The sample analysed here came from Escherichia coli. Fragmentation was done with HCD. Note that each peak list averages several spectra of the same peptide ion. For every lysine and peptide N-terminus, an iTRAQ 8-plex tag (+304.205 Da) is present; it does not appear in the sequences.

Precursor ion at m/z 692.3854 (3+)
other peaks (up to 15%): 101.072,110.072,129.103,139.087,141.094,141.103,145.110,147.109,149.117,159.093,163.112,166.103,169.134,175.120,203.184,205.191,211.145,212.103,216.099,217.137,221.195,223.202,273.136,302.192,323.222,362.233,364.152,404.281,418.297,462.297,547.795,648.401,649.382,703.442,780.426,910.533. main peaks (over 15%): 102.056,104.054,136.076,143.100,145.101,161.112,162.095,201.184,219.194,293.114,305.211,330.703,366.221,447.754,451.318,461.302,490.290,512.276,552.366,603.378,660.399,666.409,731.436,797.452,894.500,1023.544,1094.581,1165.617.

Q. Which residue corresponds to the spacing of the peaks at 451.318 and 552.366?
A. A residue mass of 101.048, that of threonine (T), matches the observed gap of 101.048.

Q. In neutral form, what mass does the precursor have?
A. 2074.134 Da, i.e. (m/z − 1.00728) × 3.

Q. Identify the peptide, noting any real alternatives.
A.
#1 GQIGAYEAALMNTK 99%

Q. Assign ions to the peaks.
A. 101.07 Imm-Q, 102.06 Imm-E, 104.05 Imm-M, 136.08 Imm-Y, 216.10 NT internal, 293.11 YE internal, 305.21 cleaved tag, 362.23 b(1), 364.15 AYE internal, 451.32 y(1), 462.30 a(2), 490.29 b(2), 552.37 y(2), 603.38 b(3), 648.40 y(3)-H2O, 649.38 y(3)-NH3, 660.40 b(4), 666.41 y(3), 703.44 a(5), 731.44 b(5), 780.43 y(4)-NH3, 797.45 y(4), 894.50 b(6), 910.53 y(5), 1023.54 b(7), 1094.58 b(8), 1165.62 b(9)

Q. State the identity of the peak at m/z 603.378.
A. At m/z 603.378: b(3), corresponding to the first 3 residues (GQI), charge 1+.

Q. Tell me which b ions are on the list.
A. b1, b2, b3, b4, b5, b6, b7, b8 and b9.

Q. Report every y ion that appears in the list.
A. y1, y2, y3, y4 and y5.